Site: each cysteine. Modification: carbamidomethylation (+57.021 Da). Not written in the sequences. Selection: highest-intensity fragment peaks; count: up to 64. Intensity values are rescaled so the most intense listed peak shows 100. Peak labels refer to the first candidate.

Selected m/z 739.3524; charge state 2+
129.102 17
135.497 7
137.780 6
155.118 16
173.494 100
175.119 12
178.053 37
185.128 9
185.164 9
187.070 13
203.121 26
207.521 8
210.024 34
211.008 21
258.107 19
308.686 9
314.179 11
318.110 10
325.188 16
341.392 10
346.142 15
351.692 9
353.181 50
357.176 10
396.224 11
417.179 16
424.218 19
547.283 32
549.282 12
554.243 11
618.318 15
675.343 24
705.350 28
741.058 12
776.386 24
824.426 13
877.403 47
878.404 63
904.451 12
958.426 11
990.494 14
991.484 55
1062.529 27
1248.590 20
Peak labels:
ion	m/z
y1+	175.119
a2+	203.121
b3+	346.142
b4+	417.179
y5+	618.318
y6+	675.343
y8+	877.403
y9+	990.494
Matches:
#1 VMDAALSDGNVETR, very high
Mods: none
Precursor error: +1.6 ppm
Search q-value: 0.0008
Source protein: HEAT repeat-containing protein 5A (Heatr5a, Q5PRF0)
Protein's organism: Mus musculus
Order not fixed by the main ion series: V1-D3, S7-D8, N10-T13

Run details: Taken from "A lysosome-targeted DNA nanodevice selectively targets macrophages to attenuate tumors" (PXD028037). Species of origin: Mus musculus. Protease for the digest: trypsin. Acquisition: HCD on Orbitrap Fusion Lumos.